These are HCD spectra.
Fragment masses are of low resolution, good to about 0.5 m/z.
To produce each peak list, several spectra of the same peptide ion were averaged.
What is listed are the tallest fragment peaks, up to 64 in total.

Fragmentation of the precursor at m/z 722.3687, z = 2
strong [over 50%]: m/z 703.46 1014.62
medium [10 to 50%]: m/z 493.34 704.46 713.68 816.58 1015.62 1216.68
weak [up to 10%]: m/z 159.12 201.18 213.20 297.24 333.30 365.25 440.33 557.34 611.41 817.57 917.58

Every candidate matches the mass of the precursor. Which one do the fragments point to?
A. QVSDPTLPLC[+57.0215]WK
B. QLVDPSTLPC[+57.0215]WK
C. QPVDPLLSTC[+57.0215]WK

A.

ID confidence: 0.99
Annotated peaks:
  159.12 immonium W
  297.24 b3-H2O
  333.30 y2
  493.34 y3
  611.41 b6-NH3
  703.46 y5
  704.46 y5 iso1
  713.68 prec-H2O++
  816.58 y6
  817.57 y6 iso1
  917.58 y7
  1014.62 y8
  1015.62 y8 iso1
  1216.68 y10